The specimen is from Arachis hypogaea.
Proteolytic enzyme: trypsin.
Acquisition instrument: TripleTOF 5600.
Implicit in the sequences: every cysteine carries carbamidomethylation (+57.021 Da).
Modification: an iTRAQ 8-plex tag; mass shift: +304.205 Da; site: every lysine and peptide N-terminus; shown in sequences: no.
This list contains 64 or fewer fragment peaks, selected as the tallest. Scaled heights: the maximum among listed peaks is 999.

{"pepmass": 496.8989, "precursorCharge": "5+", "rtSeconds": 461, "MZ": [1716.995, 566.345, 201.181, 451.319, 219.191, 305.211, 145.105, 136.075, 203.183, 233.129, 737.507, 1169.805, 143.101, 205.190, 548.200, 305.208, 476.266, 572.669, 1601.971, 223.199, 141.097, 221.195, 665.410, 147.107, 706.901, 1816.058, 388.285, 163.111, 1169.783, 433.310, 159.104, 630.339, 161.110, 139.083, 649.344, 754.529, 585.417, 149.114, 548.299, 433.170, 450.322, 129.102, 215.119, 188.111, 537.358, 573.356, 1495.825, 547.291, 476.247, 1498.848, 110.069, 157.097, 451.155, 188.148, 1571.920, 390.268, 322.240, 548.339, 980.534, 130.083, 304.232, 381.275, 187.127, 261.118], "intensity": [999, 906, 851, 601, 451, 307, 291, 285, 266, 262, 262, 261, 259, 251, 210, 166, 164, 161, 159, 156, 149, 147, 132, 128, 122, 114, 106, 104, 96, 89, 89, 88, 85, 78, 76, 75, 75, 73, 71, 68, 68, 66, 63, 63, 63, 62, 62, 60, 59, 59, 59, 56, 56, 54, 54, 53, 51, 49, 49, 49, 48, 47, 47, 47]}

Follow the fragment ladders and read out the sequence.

The precursor has m/z 496.8989 and charge 5+, which gives a neutral mass of 2479.458 Da.

The y ions, taken from the C-terminus, build up from water plus a proton (19.018):
y1 451.319: +432.301 = K(+304.21)
y2 566.345: +115.026 = D
y3 665.410: +99.065 = V
Mass difference, last y ion to MH+: 1815.06 = a gap, left open

For the b series, read from the N-terminus and start from a proton (1.007):
b1 737.507: +736.500 = K(+304.21) with the terminal +304.21
b2 1169.805: +432.298 = K(+304.21)
b(n) 1601.971: +432.166 = a gap, left open
b(n) 1716.995: +115.024 = D
b(n) 1816.058: +99.063 = V
Difference between MH+ less water and the last b ion: 646.40 = a gap, left open

The steps fix KK<gap 432.166>DVVDK, where a mass stands for residues that they leave open.

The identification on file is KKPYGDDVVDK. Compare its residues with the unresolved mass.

432.166 = PYGD (calculated 432.164)
Peptide mass: 2479.472 Da (calculated).

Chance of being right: 99%
Explained peaks:
136.08  Y immonium
305.21  whole tag
433.17  internal PYGD
451.32  y1+
548.20  internal PYGDD
548.34  y2-H2O+
566.35  y2+
585.42  b2++
665.41  y3+
737.51  b1+
1169.81  b2+
1601.97  b6+
1717.00  b7+
1816.06  b8+